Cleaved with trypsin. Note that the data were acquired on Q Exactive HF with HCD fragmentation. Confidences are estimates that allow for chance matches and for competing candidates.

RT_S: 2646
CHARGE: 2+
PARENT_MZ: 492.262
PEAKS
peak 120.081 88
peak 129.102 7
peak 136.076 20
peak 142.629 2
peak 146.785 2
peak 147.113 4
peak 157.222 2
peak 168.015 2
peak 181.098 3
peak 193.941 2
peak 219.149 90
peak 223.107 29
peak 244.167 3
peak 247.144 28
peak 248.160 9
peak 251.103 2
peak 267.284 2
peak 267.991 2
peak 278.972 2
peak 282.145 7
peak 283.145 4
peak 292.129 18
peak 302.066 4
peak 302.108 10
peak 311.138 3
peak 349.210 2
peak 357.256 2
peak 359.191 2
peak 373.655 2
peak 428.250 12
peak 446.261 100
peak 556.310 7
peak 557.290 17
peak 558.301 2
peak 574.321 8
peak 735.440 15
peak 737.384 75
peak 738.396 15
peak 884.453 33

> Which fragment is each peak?
immonium F 120.081, y1-H2O 129.102, immonium Y 136.076, y1 147.113, a2 219.149, b2 247.144, y2 248.160, int. FY-CO 283.145, int. YQ 292.129, int. FY 311.138, y3 349.210, y4-H2O 428.250, y4 446.261, y5-H2O 556.310, y5-NH3 557.290, y5 574.321, y6 737.384, y7 884.453

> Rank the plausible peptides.
VFYQPTTK 0.99

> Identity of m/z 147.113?
For m/z 147.113, the assignment is y1: the last residue (K), charge 1+.